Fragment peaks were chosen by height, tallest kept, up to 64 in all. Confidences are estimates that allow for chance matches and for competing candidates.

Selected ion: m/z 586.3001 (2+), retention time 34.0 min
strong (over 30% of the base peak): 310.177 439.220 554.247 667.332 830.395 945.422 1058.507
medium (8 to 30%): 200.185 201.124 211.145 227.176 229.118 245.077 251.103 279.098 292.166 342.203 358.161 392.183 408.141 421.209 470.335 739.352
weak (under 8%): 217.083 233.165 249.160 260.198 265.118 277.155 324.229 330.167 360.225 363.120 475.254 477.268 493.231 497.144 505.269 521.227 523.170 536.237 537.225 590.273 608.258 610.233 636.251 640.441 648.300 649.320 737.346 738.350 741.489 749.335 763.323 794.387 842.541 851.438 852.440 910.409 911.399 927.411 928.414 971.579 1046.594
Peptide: ILDYIN(deam)EYK
ID confidence: 0.99
Modified residues: deamidation on N6; Intensity explained: 76%; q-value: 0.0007; Source protein: Arylphorin (LOC113516268, Q24995); Protein's organism: Galleria mellonella; Residues whose order the peaks leave open: Y8-K9
Explained peaks:
  310.177 y2 +YK
  439.220 y3 +E
  554.247 y4 +N(deam)
  667.332 y5 +I
  830.395 y6 +Y
  945.422 y7 +D
  1058.507 y8 +L
  227.176 b2 +IL
  342.203 b3 +D
  505.269 b4 +Y
  292.166 y2-H2O
  421.209 y3-H2O
  536.237 y4-H2O
  537.225 y4-NH3
  649.320 y5-H2O
  927.411 y7-H2O
  201.124 int LD-CO
  217.083 int N(deam)E-CO
  229.118 int LD
  245.077 int N(deam)E
  249.160 int YI-CO
  251.103 int DY-CO
  277.155 int YI
  279.098 int DY
  358.161 int IN(deam)E
  392.183 int LDY
  408.141 int N(deam)EY
  521.227 int YIN(deam)E

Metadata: The sample is from Galleria mellonella. Sample conditions: material: saliva; time: larva; medium: beeswax. The digesting enzyme was trypsin. Note that the instrument was Q Exactive HF.